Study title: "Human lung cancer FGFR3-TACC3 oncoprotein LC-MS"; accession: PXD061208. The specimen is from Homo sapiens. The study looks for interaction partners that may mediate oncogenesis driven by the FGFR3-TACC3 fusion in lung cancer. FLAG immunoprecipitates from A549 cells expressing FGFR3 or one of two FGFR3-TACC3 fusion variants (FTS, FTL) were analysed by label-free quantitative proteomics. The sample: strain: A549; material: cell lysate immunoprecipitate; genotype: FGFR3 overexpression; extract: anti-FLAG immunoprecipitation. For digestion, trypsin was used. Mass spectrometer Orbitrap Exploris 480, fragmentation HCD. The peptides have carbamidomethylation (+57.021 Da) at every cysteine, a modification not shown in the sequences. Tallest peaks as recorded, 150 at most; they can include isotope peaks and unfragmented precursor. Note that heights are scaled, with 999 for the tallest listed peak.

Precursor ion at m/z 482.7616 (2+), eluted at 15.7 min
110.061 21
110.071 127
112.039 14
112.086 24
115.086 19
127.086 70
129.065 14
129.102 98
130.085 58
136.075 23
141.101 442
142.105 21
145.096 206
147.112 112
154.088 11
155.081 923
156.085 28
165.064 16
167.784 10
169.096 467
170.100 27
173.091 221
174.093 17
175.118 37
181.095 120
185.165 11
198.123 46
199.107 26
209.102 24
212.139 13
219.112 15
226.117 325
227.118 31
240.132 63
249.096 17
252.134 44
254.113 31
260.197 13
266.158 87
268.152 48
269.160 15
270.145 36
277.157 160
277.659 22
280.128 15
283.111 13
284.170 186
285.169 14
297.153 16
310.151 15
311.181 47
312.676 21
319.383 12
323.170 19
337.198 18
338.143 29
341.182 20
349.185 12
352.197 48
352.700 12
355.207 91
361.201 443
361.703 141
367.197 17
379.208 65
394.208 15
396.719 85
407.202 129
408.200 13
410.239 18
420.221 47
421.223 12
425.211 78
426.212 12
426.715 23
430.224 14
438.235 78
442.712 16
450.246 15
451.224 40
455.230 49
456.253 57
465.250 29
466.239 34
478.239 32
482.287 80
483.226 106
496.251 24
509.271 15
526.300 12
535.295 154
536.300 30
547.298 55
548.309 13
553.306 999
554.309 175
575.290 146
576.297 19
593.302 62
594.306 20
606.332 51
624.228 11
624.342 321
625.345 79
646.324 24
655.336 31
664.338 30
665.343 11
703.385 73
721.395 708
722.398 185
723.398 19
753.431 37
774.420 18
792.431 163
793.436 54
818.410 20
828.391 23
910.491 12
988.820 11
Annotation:
ion	m/z
y5	553.306
b2-H2O	155.081
y7	721.395
internal AP	169.096
y7 2+	361.201
internal AP-CO	141.101
b3-H2O	226.117
y6	624.342
b2	173.091
a2	145.096
y2	284.170
y7 isotope	722.398
y5 isotope	554.309
y8	792.431
y5 2+	277.157
y5-H2O	535.295
internal PAPTAH	575.290
y7 2+ isotope	361.703
internal PTAH	407.202
imm H	110.071
internal PT-H2O	181.095
y1	147.112
y1-H2O	129.102
y3	355.207
y2-H2O	266.158
y8 2+	396.719
y6 isotope	625.345
y9-H2O 2+	438.235
y7-H2O	703.385
internal APA	240.132
y1-NH3	130.085
y4	456.253
y8 isotope	793.436
y6-H2O	606.332
y7-H2O 2+	352.197
y5-H2O 2+	268.152
internal TAP-H2O	252.134
internal TAP	270.145
b3-H2O isotope	227.118
y5-H2O isotope	536.300
b2-H2O isotope	156.085
internal AP isotope	170.100
internal PT	199.107
internal AH	209.102
y5 2+ isotope	277.659
internal AP-CO isotope	142.105
y6 2+	312.676
b4	341.182
b9	818.410
internal PAPTAH isotope	576.297
b4-H2O	323.170
y7 2nd isotope	723.398
y3-H2O	337.198
y8-H2O	774.420
internal PAPT	367.197
b2 isotope	174.093
internal TAH	310.151
b6	509.271
b5-H2O	394.208
y7-H2O 2+ isotope	352.700
Leading candidate: ATAPAPTAHK
Match confidence: 0.99
Molecular formula: C42H69N13O13; Monoisotopic mass: 963.5138 Da; Precursor mass error: -5.3 ppm; Bond coverage: 8 of 9; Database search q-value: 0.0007; Source protein: Histone H1.10 (H1-10, Q92522); Position in protein: 134-143; Species: Homo sapiens; Peptide ends: one end was not made by the enzyme; Stretches of unproven order: A1-T2